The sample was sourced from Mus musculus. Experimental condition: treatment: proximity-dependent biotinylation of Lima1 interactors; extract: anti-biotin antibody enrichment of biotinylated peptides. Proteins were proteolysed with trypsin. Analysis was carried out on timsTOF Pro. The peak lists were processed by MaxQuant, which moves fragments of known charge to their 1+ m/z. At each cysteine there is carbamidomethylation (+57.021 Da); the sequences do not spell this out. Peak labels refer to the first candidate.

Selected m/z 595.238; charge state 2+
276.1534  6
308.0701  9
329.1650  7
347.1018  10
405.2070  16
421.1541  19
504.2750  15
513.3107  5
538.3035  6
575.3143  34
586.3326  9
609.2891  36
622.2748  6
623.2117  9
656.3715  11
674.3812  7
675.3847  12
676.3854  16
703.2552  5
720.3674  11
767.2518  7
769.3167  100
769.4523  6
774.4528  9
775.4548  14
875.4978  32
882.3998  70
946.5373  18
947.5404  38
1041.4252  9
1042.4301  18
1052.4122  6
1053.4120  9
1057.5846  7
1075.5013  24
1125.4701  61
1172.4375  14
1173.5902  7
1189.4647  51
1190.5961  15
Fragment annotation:
276.15: y2
308.07: b2
347.10: int(CAD)
405.21: y3-H2O
421.15: b3
609.29: y5
703.26: b6-CH4SO
767.25: b6
769.32: y6
882.40: y7
1042.43: y8
1189.46: p
Candidate peptides:
- M(+15.99)CICADFEK [0.99]
Modifications: oxidation on M1; Share of listed intensity explained: 45%; Bond coverage: 6 of 8; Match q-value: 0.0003; Protein match: Aspartate--tRNA ligase, cytoplasmic (Dars1, Q922B2); Taxon: Mus musculus